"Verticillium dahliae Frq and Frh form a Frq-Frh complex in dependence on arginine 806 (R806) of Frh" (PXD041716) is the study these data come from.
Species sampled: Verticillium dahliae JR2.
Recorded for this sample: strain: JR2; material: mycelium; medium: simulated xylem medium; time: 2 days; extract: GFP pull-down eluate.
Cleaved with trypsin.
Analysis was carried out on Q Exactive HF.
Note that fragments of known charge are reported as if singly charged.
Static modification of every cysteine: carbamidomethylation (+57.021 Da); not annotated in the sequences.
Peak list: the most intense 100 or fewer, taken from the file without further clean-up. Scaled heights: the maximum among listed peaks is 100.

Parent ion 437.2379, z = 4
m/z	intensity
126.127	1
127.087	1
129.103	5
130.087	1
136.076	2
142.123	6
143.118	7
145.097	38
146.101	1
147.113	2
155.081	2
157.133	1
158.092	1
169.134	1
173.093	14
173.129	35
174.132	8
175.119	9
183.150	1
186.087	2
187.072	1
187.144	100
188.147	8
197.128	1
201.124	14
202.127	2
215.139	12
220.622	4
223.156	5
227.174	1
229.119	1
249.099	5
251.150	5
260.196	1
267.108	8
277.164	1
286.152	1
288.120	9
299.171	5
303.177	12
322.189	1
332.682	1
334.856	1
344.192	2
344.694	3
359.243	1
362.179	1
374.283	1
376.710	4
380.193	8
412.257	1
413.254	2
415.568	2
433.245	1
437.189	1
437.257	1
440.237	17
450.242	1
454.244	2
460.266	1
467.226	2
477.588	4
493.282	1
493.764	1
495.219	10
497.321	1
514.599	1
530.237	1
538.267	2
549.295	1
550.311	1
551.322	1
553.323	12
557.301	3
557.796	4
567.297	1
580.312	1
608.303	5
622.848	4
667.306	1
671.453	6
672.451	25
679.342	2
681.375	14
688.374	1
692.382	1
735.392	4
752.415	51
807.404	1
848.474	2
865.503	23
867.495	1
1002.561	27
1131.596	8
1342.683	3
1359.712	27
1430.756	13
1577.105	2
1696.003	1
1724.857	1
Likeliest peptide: TLTADIEHIAQLHQR
Assignment confidence: 99%
Theoretical neutral mass: 1744.9220 Da; Precursor error: +0.3 ppm; Explained intensity: 76%; Cleavages seen: 13 of 14; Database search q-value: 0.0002; Protein: t-SNARE coiled-coil homology domain-containing protein (BJF96_g2579, A0A2J8F7I4); Residues: 87-101; Protein's organism: Verticillium dahliae; Measured neutral mass: 1744.922 Da
Peak identities:
mz,ion
145.097,internal-TA-CO
146.101,internal-TA-CO M+1
155.081,internal-TA-H2O
158.092,y(1)-NH3
173.093,internal-TA
175.119,y(1)
187.072,internal-AD
187.144,a(2)
188.147,a(2) M+1
197.128,b(2)-H2O
201.124,internal-DI-CO
202.127,internal-DI-CO M+1
215.139,b(2)
220.622,y(3)²⁺
223.156,internal-HI-CO
229.119,internal-DI
249.099,internal-EH-H2O
251.150,internal-HI
267.108,internal-EH
277.164,y(4)²⁺
286.152,y(2)-NH3
288.120,internal-TAD
303.177,y(2)
322.189,internal-HIA
332.682,y(5)-NH3²⁺
334.856,y(8)³⁺
376.710,y(6)²⁺
380.193,internal-IEH
415.568,y(10)³⁺
440.237,y(3)
450.242,internal-HIAQ
477.588,y(12)³⁺
495.219,internal-DIEH
553.323,y(4)
557.301,y(9)-H2O²⁺
557.796,y(9)-NH3²⁺
622.848,y(10)²⁺
681.375,y(5)
735.392,y(6)-NH3
752.415,y(6)
848.474,y(7)-NH3
865.503,y(7)
1002.561,y(8)
1131.596,y(9)
1342.683,y(11)-NH3
1359.712,y(11)
1430.756,y(12)